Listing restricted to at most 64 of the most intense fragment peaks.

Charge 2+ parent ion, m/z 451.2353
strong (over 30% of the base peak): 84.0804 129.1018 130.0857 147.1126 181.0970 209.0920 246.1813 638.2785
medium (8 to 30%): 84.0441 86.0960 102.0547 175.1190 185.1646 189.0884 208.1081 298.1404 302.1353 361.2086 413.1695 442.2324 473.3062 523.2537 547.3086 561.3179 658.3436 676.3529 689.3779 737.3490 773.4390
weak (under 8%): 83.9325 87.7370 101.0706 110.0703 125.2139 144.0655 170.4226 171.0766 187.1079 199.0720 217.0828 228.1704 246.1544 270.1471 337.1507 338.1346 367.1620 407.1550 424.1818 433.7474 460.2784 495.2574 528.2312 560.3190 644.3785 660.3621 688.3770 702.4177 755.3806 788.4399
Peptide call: QPESVDVK (prob. 0.99)
Calculated mass: 900.4553 Da | Bonds covered: 6 of 7 | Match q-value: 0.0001 | Residues whose order the peaks leave open: Q1-P2
Marked peaks:
147.1126,y1
246.1813,y2
361.2086,y3
460.2784,y4
547.3086,y5
676.3529,y6
129.1018,y1-H2O
130.0857,y1-NH3
228.1704,y2-H2O
658.3436,y6-H2O
208.1081,b2-H2O
209.0920,b2-NH3
337.1507,b3-H2O
338.1346,b3-NH3
424.1818,b4-H2O
523.2537,b5-H2O
638.2785,b6-H2O
737.3490,b7-H2O
101.0706,a1
442.2324,precursor-H2O^2
187.1079,SV internal
189.0884,ES-CO internal
199.0720,ES-H2O internal
217.0828,ES internal
302.1353,SVD internal
528.2312,PESVD internal
84.0441,imm. E-H2O
84.0804,imm. K-NH3
102.0547,imm. E

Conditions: Sampled organism(s): Toxoplasma gondii ME49. Recorded for this sample: strain: ME49; extract: in-gel tryptic digest. The proteins were cleaved with trypsin. Instrument: Orbitrap Eclipse.